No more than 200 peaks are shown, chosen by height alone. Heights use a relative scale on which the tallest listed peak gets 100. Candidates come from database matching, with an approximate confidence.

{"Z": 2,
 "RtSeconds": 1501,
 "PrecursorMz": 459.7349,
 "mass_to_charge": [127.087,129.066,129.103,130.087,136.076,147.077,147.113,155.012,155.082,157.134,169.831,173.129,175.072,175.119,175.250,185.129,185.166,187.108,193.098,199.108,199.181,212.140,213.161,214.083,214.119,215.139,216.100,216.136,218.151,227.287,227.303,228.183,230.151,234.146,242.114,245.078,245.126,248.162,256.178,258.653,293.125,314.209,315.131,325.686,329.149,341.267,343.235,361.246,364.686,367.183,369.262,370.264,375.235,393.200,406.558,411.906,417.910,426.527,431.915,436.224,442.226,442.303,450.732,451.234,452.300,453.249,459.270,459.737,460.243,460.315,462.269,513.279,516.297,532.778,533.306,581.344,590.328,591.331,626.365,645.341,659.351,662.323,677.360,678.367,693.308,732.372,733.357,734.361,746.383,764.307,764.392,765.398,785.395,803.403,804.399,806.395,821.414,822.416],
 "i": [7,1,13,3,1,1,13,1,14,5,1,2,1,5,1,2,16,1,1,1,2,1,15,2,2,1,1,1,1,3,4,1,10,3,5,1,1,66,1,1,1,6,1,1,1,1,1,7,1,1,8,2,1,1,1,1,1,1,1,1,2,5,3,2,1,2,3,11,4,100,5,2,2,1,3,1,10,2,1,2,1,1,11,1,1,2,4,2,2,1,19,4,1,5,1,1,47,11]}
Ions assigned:
a2	127.09
b2	155.08
y1	175.12
a3	214.12
int SGA	216.10
b3	242.11
y2-NH3	245.13
b4	329.15
y3	375.24
prec-H2O 2+	450.73
prec-H2O 2+ M+1	451.23
prec 2+	459.74
prec 2+ M+1	460.24
y4	462.27
y5	533.31
y6	590.33
y6 M+1	591.33
y7-H2O	659.35
y7	677.36
y7 M+1	678.37
y8-H2O	746.38
y8	764.39
y8 M+1	765.40
y9-H2O	803.40
y9-H2O M+1	804.40
y9	821.41
y9 M+1	822.42
Candidate: PGSSGASLSR
P(correct): 99%
Other possibilities: -
Mods: none | Monoisotopic mass: 917.4567 Da | Error: -1.5 ppm | Share of listed intensity explained: 34% | Observed mass: 917.455 Da | Residues the ladder does not order: L8-S9

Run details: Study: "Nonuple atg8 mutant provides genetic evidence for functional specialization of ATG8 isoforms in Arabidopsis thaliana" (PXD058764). Sample: Arabidopsis thaliana. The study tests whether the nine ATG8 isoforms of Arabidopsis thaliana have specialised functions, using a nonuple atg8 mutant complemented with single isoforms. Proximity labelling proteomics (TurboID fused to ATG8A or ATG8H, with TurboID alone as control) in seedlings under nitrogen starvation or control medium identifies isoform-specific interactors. Sample details: strain: Col-0; material: seedlings, 7-day-old; extract: streptavidin pull-down of biotinylated proteins, on-bead trypsin digest. The proteins had been digested by trypsin. Setup: Orbitrap Exploris 480, HCD.